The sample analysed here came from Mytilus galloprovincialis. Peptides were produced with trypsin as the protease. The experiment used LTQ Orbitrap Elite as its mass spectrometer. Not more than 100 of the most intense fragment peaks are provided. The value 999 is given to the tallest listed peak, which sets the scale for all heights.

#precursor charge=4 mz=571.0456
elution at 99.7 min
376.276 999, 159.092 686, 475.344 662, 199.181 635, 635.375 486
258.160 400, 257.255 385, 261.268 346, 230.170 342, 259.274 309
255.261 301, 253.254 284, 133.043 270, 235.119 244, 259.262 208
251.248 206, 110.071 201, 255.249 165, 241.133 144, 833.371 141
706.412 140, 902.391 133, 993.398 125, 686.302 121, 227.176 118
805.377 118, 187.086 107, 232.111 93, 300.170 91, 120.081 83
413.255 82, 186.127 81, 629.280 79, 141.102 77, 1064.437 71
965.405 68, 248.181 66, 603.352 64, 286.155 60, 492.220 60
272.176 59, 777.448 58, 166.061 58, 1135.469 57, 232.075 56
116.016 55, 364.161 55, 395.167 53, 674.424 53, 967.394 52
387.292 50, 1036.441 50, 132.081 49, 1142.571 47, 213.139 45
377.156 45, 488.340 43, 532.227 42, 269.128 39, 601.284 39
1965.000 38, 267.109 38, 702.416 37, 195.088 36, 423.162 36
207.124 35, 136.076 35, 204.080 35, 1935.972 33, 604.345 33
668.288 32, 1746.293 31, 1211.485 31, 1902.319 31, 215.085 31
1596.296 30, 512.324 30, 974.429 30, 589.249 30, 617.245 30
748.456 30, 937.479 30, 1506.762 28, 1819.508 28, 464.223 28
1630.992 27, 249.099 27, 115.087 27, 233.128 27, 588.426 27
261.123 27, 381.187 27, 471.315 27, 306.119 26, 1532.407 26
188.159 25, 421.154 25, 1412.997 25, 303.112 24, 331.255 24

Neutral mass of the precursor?
It comes to 2280.153 Da, via (m/z − 1.00728) × 4.

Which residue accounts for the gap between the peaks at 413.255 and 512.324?
Subtraction gives 99.069, which matches the residue mass of valine (V) (99.068).

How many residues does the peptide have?
17 residues long.

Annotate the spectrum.
376.276 y1 | 475.344 y2 | 635.375 y3 | 706.412 y4 | 777.448 y5 | 937.479 y6 | 227.176 b2 | 413.255 b3 | 512.324 b4 | 199.181 a2 | 303.112 internal-C(cam)AA | 364.161 internal-PHE | 377.156 internal-HEQ-18 | 395.167 internal-HEQ | 492.220 internal-PHEQ | 532.227 internal-HEQH | 629.280 internal-PHEQH | 686.302 internal-PHEQHG | 110.071 immonium H | 120.081 immonium F | 133.043 immonium C(cam) | 159.092 immonium W | 230.170 cleaved tag

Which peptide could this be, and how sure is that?
- LIWVPHEQHGFC(cam)AAC(cam)VK(tmt) - confident, 99%

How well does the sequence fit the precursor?
The deviation from the calculated m/z of 571.0447 is +1.5 ppm.

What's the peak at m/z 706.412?
For m/z 706.412, the assignment is y4: the last 4 residues (ACVK), charge 1+.

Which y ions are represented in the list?
y1, y2, y3, y4, y5 and y6.

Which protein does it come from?
Myosin heavy chain (MGAL_10B091605, A0A8B6F4D6), residues 38 to 54; number of other genes with the same peptide: 1.